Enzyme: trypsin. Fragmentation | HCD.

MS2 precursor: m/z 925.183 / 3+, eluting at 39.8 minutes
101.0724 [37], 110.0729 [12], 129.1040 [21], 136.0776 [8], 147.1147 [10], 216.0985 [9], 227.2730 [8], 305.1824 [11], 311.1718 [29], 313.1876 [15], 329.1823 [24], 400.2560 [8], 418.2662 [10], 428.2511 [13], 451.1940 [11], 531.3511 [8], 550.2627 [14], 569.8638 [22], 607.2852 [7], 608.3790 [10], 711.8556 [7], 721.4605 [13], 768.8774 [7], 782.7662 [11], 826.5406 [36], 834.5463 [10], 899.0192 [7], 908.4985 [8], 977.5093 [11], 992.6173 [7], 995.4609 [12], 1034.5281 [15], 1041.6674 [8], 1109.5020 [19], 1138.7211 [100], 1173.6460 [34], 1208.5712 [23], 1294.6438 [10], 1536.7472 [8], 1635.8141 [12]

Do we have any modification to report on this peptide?
Modifications to report: none.

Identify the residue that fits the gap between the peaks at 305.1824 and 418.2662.
The gap comes to 113.0838. The residue that fits is leucine or isoleucine (L/I), residue mass 113.0841.

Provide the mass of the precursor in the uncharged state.
Subtract 1.00728 from the m/z and multiply the result by 3: 2772.527 Da.

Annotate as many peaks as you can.
101.0724 -> imm(Q), 110.0729 -> imm(H), 129.1040 -> y(1)-H2O, 136.0776 -> imm(Y), 147.1147 -> y(1), 216.0985 -> internal-SQ, 305.1824 -> y(3), 311.1718 -> b(3)-H2O, 313.1876 -> internal-PSK, 329.1823 -> b(3), 400.2560 -> y(4)-H2O, 418.2662 -> y(4), 428.2511 -> b(4), 451.1940 -> internal-PTHD, 531.3511 -> y(5), 550.2627 -> internal-PTHDV, 569.8638 -> y(11)²⁺, 607.2852 -> internal-PTHDVG, 608.3790 -> internal-PSKPVV, 711.8556 -> b(13)²⁺, 768.8774 -> b(14)²⁺, 826.5406 -> y(8), 899.0192 -> y(17)²⁺, 977.5093 -> b(9), 1034.5281 -> b(10), 1041.6674 -> y(10), 1138.7211 -> y(11), 1173.6460 -> y(22)²⁺, 1294.6438 -> b(12), 1536.7472 -> b(14), 1635.8141 -> b(15)

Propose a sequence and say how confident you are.
ISQVPTHDVGPYQNVPSKPVVILSAK
Est. probability: 99%

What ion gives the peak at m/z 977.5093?
m/z 977.5093 is due to b(9), that is, the first 9 residues (ISQVPTHDV), charge 1+.

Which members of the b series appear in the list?
b3, b4, b9, b10, b12, b13, b14 and b15.

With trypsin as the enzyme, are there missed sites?
It has none.